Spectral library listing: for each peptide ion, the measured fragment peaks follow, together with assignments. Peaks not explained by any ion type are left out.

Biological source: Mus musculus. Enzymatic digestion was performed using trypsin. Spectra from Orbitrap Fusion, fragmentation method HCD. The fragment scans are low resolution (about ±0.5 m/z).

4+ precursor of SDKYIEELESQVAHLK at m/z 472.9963
129.1 754 y1-H2O
147.1 388 y1
175.1 921 a2
260.2 396 y2
331.2 600 b3
391.9 565 y7^2
397.3 479 y3
468.3 999 y4
476.3 373 b4-H2O
494.3 715 b4
567.4 726 y5
577.4 235 y10^2
607.3 483 b5
608.3 237 b5 M+1
678.3 265 y6-NH3
695.4 225 y6
718.4 195 b6-H2O
736.4 263 b6
765.4 186 y7-NH3
782.4 862 y7
783.4 434 y7 M+1
847.4 114 b7-H2O
865.4 314 b7
866.4 198 b7 M+1
894.5 88 y8-NH3
911.5 388 y8
912.5 230 y8 M+1
960.4 38 b8-H2O
978.5 69 b8
1024.5 107 y9
1025.5 48 y9 M+1
1107.7 40 b9
Reliability: 0.99

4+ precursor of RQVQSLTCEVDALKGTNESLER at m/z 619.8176
129.1 402 a1
175.1 331 y1
193.1 755 b3^2
300.3 171 b5^2
384.3 289 b3
407.3 293 b7^2
599.3 577 b5
667.1 942 y12^2
712.4 410 b6
716.5 502 y13^2
832.6 610 y15^2
883.2 999 y16^2
905.5 603 y8
906.4 339 y8 M+1
1033.5 308 y9
1034.6 184 y9 M+1
1045.5 156 b9
1146.7 77 y10
1147.6 34 y10 M+1
1217.7 28 y11
1218.7 26 y11 M+1
Reliability: 0.99

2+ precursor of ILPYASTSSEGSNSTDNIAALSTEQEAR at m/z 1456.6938
175.2 137 y1
199.2 51 a2
227.1 91 b2
246.1 144 y2
324.3 63 b3
375.3 89 y3
503.3 171 y4
558.3 57 b5
615.3 56 y5-NH3
632.3 224 y5
633.4 69 y5 M+1
733.4 232 y6
734.4 83 y6 M+1
805.5 57 a8
820.4 999 y7
821.4 256 y7 M+1
902.4 49 b9-H2O
933.5 511 y8
934.5 180 y8 M+1
1004.5 571 y9
1005.5 302 y9 M+1
1075.6 731 y10
1076.6 256 y10 M+1
1188.6 152 y11
1189.7 48 y11 M+1
1193.6 57 b12
1334.9 175 y26-H2O^2
1343.8 692 y26^2
1417.7 79 y13
Reliability: 0.99